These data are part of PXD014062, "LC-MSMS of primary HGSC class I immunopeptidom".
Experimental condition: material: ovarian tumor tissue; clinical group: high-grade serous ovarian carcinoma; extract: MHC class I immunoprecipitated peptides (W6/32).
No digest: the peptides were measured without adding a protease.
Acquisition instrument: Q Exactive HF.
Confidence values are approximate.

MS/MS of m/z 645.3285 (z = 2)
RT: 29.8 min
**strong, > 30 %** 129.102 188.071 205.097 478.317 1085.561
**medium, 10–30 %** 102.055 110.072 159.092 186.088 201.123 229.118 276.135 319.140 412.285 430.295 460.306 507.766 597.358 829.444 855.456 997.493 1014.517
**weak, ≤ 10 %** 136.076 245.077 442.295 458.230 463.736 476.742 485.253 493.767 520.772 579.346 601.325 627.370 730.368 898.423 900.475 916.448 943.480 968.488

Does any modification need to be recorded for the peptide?
No modification to report.

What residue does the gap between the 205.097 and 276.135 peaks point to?
The observed gap, 71.038, agrees with the residue mass of alanine (A), 71.037.

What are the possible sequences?
KTKQDEVNAAW
Chance of being right: 0.99
Could also be: n/a

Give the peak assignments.
* 102.055 = immonium E
* 159.092 = immonium W
* 205.097 = y1
* 276.135 = y2
* 463.736 = b8-NH3^2
* 507.766 = b9^2
* 601.325 = b5
* 730.368 = b6
* 829.444 = b7
* 943.480 = b8
* 997.493 = b9-NH3
* 1014.517 = b9
* 1085.561 = b10

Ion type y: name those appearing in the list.
y1 and y2.

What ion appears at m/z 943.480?
Ion: b8. m/z: 943.480. Corresponds to the first 8 residues (KTKQDEVN), charge 1+.

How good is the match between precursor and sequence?
We calculate m/z 645.3279, so the error is +1.0 ppm.